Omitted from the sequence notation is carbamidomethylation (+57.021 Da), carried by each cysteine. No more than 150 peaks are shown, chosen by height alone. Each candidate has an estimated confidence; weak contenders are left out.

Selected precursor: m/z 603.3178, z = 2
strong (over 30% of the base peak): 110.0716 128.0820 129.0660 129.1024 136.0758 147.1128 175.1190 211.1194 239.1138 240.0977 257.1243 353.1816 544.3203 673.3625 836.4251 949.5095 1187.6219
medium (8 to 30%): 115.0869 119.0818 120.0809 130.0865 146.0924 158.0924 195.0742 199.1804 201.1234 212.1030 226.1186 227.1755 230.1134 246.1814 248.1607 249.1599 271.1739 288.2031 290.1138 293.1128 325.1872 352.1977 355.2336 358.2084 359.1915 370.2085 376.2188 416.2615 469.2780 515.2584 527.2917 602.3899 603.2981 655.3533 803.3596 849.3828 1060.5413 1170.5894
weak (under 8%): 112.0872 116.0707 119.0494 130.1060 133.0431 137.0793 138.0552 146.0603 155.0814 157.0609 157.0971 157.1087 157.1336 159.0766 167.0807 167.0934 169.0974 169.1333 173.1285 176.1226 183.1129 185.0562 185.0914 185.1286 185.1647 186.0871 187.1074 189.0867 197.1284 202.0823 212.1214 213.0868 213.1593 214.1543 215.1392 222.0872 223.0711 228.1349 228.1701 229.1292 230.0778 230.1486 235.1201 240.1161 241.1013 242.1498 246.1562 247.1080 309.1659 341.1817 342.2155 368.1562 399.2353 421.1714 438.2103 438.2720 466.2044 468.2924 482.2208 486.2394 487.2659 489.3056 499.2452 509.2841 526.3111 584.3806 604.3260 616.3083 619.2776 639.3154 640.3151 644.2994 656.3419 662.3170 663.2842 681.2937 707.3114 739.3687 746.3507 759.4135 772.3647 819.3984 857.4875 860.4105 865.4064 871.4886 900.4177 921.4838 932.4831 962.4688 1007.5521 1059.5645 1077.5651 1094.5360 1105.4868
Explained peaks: 175.12 = y1 +R, 288.20 = y2 +L, 416.26 = y3 +Q, 544.32 = y4 +Q, 673.36 = y5 +E, 836.43 = y6 +Y, 949.51 = y7 +L, 1077.57 = y8 +Q, 257.12 = b2 +QQ, 370.21 = b3 +L, 662.32 = b5 +YE, 157.11 = y1-H2O, 158.09 = y1-NH3, 271.17 = y2-NH3, 399.24 = y3-NH3, 526.31 = y4-H2O, 527.29 = y4-NH3, 655.35 = y5-H2O, 656.34 = y5-NH3, 819.40 = y6-NH3, 932.48 = y7-NH3, 1059.56 = y8-H2O, 1060.54 = y8-NH3, 239.11 = b2-H2O, 240.10 = b2-NH3, 352.20 = b3-H2O, 353.18 = b3-NH3, 515.26 = b4-H2O, 644.30 = b5-H2O, 772.36 = b6-H2O, 900.42 = b7-H2O, 229.13 = a2, 342.22 = a3, 214.15 = QL-CO internal, 242.15 = QL internal, 293.11 = YE internal, 421.17 = YEQ internal, 112.09 = immonium R-NH3, 136.08 = immonium Y, 137.08 = immonium Y 13C, 176.12 = y1 13C, 240.12 = b2-H2O 13C, 241.10 = b2-NH3 13C
Leading candidate: QQLYEQQLR
ID confidence: 50%
Next best: QQIYEQQLR (50%)
Precursor neutral mass: 1204.621 Da

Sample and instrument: Organisms in this study: Spodoptera frugiperda and Trichoplusia ni. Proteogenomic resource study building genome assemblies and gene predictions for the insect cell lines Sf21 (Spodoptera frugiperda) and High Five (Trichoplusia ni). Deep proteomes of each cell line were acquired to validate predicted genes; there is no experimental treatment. Sample details: strain: Sf21; material: cells; extract: tryptic peptides, high pH reversed-phase prefractionated; method: MaxQuant Andromeda peak list, HCD FTMS. Proteins were digested with trypsin. The peak lists were processed by MaxQuant, which moves fragments of known charge to their 1+ m/z.